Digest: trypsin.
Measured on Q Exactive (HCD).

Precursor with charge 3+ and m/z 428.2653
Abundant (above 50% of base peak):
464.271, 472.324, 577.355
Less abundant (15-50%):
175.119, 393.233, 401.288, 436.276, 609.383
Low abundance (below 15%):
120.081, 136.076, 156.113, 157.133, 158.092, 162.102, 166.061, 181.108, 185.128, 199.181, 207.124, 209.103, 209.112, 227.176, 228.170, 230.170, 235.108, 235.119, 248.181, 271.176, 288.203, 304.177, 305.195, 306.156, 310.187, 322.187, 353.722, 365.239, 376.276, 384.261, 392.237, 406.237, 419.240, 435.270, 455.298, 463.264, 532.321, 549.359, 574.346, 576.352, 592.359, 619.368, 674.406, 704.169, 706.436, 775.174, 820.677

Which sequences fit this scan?
(+229.16)-YALPHAILR
Match confidence: high, 99%

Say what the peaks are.
y1 +R = 175.119, y2 +L = 288.203, y3 +I = 401.288, y4 +A = 472.324, y5 +H = 609.383, y5^2+ = 305.195, y6 +P = 706.436, y6^2+ = 353.722, b1 +(+229.16)-Y = 393.233, b2 +A = 464.271, b3 +L = 577.355, b4 +P = 674.406, b5^2+ +H = 406.237, y1-17 = 158.092, y2-17 = 271.176, y3-17 = 384.261, y4-17 = 455.298, y5-17 = 592.359, a1 = 365.239, a2 = 436.276, a3 = 549.359, int(AL-28) = 157.133, int(HA-28) = 181.108, int(AL) = 185.128, int(IL-28) = 199.181, int(PH-28) = 207.124, int(HA) = 209.103, int(IL) = 227.176, int(PH) = 235.119, int(PHA) = 306.156, int(HAI) = 322.187, int(ALPH) = 419.240, int(HAIL) = 435.270, int(PHAIL) = 532.321, imm Y = 136.076, whole tag = 230.170

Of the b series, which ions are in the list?
b1, b2, b3, b4 and b5.

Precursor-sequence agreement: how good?
Calculated m/z 428.2660 implies an error of -1.5 ppm.

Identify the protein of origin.
Actin, cytoplasmic 2 (ACTG1, P63261), residues 169 to 177; it is shared, with other genes numbering 2.

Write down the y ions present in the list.
y1, y2, y3, y4, y5 and y6.